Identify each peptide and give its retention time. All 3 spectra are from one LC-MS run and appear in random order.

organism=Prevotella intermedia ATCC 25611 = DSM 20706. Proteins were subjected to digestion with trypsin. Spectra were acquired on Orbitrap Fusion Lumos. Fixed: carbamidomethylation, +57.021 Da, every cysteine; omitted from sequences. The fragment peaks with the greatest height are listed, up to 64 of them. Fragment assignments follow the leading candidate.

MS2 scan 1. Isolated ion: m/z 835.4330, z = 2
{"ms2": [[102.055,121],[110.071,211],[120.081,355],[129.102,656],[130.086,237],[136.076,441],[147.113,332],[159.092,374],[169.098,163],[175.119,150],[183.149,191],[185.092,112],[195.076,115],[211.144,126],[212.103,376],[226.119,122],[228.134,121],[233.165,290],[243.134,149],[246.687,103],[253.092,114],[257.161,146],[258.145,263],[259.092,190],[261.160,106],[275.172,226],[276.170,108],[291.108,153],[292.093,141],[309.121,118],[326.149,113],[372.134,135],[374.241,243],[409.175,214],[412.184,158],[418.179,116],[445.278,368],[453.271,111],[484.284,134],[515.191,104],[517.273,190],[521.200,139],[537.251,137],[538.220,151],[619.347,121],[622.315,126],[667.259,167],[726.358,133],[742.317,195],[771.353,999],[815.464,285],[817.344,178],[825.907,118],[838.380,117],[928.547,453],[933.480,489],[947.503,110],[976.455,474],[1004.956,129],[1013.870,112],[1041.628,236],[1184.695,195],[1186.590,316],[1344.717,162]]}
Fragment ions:
y1-H2O 129.10
y8 928.55
b2 212.10
y4 445.28
y1 147.11
y7 815.46
y2-NH3 258.15
y3 374.24
y1-NH3 130.09
y9 1041.63
y2 275.17
b6 742.32
y10 1184.70
y11 1344.72
y2-H2O 257.16
int. PNC 372.13
immonium E 102.06
b3-NH3 309.12
b7-NH3 838.38
b2-NH3 195.08
b3 326.15
int. PNCE(+14.02) 515.19
Ranking:
  NPNCE(+14.02)ILEQIAVQK (90%)
RT (min): 41.1

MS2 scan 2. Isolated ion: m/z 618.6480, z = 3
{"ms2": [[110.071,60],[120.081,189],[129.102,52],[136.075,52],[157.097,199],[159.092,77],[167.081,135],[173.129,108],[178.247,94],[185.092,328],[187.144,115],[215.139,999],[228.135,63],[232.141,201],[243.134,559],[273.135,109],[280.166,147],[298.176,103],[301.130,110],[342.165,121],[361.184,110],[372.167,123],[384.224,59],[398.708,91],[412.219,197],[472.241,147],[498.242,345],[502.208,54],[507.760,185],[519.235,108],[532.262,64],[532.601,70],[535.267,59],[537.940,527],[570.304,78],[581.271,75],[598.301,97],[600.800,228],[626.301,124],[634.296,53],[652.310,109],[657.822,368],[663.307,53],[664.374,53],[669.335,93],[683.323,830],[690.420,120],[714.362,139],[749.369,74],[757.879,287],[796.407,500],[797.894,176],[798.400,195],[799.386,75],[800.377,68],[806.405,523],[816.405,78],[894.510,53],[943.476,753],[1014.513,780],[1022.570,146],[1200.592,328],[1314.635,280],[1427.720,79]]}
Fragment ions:
a2 215.14
y6 683.32
y9 1014.51
y8 943.48
b2 243.13
y14^3 537.94
y14^2 806.41
y7 796.41
y11^2 657.82
y4 498.24
int. PS 185.09
y10 1200.59
y13^2 757.88
y11 1314.64
y10^2 600.80
y2 232.14
int. PS-CO 157.10
int. PSIN 412.22
y14-NH3^2+i 798.40
immonium F 120.08
y9^2 507.76
y14-NH3^2 797.89
int. PSI-H2O 280.17
y8^2 472.24
y12^2 714.36
int. PS-H2O 167.08
y5 626.30
int. NWA 372.17
y6^2 342.17
y3 361.18
int. NW 301.13
int. NW-CO 273.14
int. NWAF 519.24
int. PSI 298.18
int. PSINW 598.30
int. PSINWA 669.34
y7^2 398.71
y12 1427.72
immonium W 159.09
y13-NH3^2 749.37
int. IN 228.14
immonium H 110.07
Ranking:
  IEPSINWAFLGQHEGR (99%)
RT (min): 42.8

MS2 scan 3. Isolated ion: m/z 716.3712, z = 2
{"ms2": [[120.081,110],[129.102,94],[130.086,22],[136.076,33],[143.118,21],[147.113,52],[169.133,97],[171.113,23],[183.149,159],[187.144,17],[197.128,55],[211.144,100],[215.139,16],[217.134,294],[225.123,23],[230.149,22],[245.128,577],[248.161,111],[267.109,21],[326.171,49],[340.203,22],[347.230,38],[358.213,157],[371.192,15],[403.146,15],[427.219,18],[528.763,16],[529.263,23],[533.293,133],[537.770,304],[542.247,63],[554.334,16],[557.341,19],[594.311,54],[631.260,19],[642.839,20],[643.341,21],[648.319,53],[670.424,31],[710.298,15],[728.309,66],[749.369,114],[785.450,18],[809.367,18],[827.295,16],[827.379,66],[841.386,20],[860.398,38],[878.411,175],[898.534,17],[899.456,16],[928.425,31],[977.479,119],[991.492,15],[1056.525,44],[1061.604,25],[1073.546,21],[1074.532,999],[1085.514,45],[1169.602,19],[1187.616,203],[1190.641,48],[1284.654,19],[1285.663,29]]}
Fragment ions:
y10 1074.53
b2 245.13
y10^2 537.77
a2 217.13
y11 1187.62
y8 878.41
int. PL-CO 183.15
b3 358.21
y5 533.29
y9 977.48
y7 749.37
y2 248.16
immonium F 120.08
int. PL 211.14
int. PV-CO 169.13
y1-H2O 129.10
int. PVETN(+0.98) 542.25
int. PV 197.13
y11^2 594.31
y6 648.32
y1 147.11
int. PVE 326.17
b10 1085.51
y10-H2O 1056.53
y8-H2O 860.40
y3 347.23
b3-H2O 340.20
y2-H2O 230.15
y1-NH3 130.09
y12^2+i 643.34
y12^2 642.84
y11-H2O 1169.60
int. PVET 427.22
b8 899.46
y10-H2O^2 528.76
b5 554.33
int. ETN(+0.98)G 403.15
Ranking:
  FPLPVETN(+0.98)GEVTK (99%)
RT (min): 39.8